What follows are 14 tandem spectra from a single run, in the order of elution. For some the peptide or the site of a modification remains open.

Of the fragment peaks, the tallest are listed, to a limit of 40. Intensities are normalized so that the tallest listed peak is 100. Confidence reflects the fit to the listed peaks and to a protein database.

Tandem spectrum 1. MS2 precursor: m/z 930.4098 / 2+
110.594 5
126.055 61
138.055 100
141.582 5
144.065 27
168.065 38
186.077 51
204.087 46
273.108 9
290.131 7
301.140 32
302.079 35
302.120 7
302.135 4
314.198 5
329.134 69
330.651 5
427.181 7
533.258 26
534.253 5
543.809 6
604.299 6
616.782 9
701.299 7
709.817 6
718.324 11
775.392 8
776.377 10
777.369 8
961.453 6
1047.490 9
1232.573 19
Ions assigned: -
Interpretation: unknown
Neutral mass: 1858.805 Da

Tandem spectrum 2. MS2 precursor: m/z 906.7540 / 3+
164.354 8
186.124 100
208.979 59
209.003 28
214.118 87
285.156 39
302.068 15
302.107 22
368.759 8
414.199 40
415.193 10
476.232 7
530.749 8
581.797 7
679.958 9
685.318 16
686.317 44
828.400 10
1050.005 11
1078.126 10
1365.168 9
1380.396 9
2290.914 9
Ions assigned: -
Interpretation: not identified
Neutral mass: 2717.240 Da

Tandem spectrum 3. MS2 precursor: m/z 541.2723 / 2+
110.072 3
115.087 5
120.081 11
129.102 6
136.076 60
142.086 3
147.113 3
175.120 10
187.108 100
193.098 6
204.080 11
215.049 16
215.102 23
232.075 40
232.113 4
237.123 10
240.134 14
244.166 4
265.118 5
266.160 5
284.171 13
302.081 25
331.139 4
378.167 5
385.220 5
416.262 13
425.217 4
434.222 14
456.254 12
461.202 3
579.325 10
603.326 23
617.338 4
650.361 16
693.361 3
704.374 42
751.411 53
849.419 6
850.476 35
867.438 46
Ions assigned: 147.113 is y1, 284.171 is y2, 385.220 is y3, 456.254 is y4, 603.326 is y5, 704.374 is y6, 867.438 is y7, 434.222 is y7++, 215.102 is b2, 378.167 is b3, 129.102 is y1-H2O, 266.160 is y2-H2O, 849.419 is y7-H2O, 425.217 is y7-H2O++, 461.202 is b4-H2O, 187.108 is a2, 237.123 is YT-CO internal, 265.118 is YT internal, 110.072 is immonium H, 120.081 is immonium F, 136.076 is immonium Y
Interpretation: DVYTFATHK, strong, 90%
Molecular formula: C50H72N12O15 | Precursor error: +5.6 ppm | Matched intensity: 59% | Backbone bonds with an ion: 7 of 8 | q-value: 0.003 | Neutral mass: 1080.530 Da

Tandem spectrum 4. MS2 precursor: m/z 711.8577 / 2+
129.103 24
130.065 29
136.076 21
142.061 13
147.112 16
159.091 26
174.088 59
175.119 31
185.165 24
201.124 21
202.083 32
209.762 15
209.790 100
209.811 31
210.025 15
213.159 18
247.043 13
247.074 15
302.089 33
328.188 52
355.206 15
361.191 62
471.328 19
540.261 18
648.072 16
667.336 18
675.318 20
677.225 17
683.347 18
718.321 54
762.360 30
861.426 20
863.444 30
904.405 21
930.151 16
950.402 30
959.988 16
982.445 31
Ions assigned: -
Interpretation: none found
Neutral mass: 1421.701 Da

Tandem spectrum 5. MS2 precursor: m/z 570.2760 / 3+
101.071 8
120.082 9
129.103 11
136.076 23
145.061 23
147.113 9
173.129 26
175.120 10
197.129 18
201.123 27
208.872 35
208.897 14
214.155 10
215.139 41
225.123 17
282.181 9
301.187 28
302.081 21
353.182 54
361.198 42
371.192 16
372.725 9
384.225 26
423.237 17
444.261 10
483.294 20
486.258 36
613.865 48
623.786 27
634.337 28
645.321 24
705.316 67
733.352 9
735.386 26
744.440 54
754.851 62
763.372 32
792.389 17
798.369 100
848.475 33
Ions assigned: 175.120 is y1, 486.258 is y7++, 623.786 is y9++, 705.316 is y10++, 754.851 is y11++, 798.369 is y12++, 201.123 is b2, 282.181 is b3-H2O, 173.129 is a2, 136.076 is immonium Y
Interpretation: ISVYC[Carbamidomethyl]DYYSINRR, very strong, 98%
Molecular formula: C75H113N21O23S | Precursor error: +1.3 ppm | Matched intensity: 35% | Backbone bonds with an ion: 6 of 12 | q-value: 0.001 | Neutral mass: 1707.806 Da
Likely also present: HIATPNEVLTSGETIK (3+, m/z 570.64): 147.113 is y1, 423.237 is b4, 634.337 is y6, 735.386 is y7, 763.372 is b7, 848.475 is y8

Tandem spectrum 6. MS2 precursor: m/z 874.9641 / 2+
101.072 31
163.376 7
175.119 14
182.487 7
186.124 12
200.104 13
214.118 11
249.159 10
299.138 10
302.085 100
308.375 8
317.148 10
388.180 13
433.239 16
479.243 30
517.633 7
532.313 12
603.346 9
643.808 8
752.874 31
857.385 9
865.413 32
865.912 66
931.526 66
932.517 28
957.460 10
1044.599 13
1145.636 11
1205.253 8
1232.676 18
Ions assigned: -
Interpretation: no confident match
Neutral mass: 1747.914 Da
Several fragments fit a peptide of similar m/z: TSQAQSTIGTAVAVSQAK (2+, m/z 874.46): 317.148 is b3, 388.180 is b4, 433.239 is y4, 532.313 is y5, 603.346 is y6, 931.526 is y10, 1044.599 is y11

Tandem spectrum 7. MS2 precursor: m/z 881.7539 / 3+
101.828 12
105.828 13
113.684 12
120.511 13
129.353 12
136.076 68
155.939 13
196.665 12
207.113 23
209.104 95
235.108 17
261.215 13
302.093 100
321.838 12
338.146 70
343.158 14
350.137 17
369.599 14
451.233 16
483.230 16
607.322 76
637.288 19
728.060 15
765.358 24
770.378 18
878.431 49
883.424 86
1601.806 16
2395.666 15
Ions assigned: -
Interpretation: not identified
Neutral mass: 2642.240 Da

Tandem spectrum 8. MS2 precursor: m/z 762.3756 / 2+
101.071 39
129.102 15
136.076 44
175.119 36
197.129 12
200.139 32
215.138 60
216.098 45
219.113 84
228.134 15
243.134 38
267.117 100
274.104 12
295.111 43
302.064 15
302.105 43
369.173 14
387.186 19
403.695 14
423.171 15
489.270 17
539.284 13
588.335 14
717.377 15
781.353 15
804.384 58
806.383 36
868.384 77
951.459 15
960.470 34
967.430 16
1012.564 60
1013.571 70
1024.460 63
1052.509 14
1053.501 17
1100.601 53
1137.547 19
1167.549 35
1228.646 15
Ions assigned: 175.119 is y1, 781.353 is y7, 868.384 is y8, 1024.460 is y10, 1137.547 is y11, 274.104 is b3, 387.186 is b4, 804.384 is y8-CH4SO, 960.470 is y10-CH4SO, 369.173 is b4-H2O, 539.284 is b6-H2O
Interpretation: ESGLLGVSGLSSDM[Oxidation]R, strong, 85%
Molecular formula: C61H106N18O25S | Precursor error: +4.5 ppm | Matched intensity: 27% | Backbone bonds with an ion: 6 of 14 | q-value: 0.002 | Neutral mass: 1522.737 Da

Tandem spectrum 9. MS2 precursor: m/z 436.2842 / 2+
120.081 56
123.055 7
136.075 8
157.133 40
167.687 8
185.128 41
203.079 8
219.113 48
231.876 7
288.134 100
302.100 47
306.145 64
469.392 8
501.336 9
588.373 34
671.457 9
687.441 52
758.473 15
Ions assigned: 501.336 is y5, 588.373 is y6, 687.441 is y7, 758.473 is y8, 185.128 is b2, 157.133 is a2
Interpretation: LAVSLAGLK, strong, 95%
Molecular formula: C40H74N10O11 | Precursor error: -0.0 ppm | Matched intensity: 34% | Backbone bonds with an ion: 4 of 8 | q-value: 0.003 | Neutral mass: 870.554 Da

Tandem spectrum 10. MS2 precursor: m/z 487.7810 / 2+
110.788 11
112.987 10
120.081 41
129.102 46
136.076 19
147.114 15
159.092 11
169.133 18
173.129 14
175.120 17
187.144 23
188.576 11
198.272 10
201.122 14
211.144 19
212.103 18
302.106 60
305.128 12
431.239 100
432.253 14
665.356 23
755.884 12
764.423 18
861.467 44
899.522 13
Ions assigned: 147.114 is y1, 665.356 is y5, 764.423 is y6, 861.467 is y7, 431.239 is y7++, 211.144 is b2, 129.102 is y1-H2O, 120.081 is immonium F
Interpretation: LPVEEFIK, moderate, 80%
Neutral mass: 973.547 Da

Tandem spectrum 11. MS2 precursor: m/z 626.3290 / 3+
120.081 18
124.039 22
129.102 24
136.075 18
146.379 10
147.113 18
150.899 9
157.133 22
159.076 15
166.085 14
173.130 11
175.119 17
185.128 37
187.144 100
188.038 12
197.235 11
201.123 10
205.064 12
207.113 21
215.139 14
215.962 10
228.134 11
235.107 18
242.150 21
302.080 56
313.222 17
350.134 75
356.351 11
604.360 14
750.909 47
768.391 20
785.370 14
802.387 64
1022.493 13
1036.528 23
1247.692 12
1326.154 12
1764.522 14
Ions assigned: -
Interpretation: no confident match
Neutral mass: 1875.965 Da

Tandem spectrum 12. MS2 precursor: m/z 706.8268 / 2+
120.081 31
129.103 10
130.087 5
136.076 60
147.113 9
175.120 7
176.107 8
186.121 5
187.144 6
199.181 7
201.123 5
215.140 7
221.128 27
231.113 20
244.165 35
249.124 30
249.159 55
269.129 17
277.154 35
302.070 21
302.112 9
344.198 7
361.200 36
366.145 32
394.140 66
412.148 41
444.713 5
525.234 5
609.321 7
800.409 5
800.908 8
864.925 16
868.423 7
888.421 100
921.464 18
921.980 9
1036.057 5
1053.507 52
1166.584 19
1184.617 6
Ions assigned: -
Interpretation: unassigned
Neutral mass: 1411.639 Da

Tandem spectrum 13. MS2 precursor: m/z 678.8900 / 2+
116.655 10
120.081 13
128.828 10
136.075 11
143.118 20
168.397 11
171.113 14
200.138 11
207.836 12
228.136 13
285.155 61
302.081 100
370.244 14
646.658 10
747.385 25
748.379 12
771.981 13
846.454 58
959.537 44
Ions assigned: 747.385 is y7, 846.454 is y8, 959.537 is y9, 171.113 is b2, 285.155 is b3, 143.118 is a2, 200.138 is IN-CO internal, 228.136 is IN internal
Interpretation: GINLLVSDGLVEK, strong, 90%
Molecular formula: C60H105N15O20 | Precursor error: -0.4 ppm | Matched intensity: 53% | Backbone bonds with an ion: 5 of 12 | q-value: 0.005 | Neutral mass: 1355.765 Da

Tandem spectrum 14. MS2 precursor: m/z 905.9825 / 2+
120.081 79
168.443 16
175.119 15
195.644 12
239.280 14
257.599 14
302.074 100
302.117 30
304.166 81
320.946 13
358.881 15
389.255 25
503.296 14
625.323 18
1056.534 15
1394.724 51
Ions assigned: -
Interpretation: no confident match
Neutral mass: 1809.950 Da

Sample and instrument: Label-free proteomics of water kefir lactic acid bacteria (Lactobacillus nagelii and Lactobacillus hordei) grown alone or in co-culture with Saccharomyces cerevisiae, to predict metabolic exchange between bacteria and yeast. Cultures were grown in water kefir medium for 10 h in triplicate; this dataset holds a single-culture L. hordei run. Recorded for this sample: organism: Liquorilactobacillus hordei; strain: TMW 1.1822; material: whole culture cells; treatment: none (single culture); time: 10 hour; medium: water kefir medium. Protein cleavage by trypsin. Peptides were fragmented with HCD and the spectra were recorded on Q Exactive HF.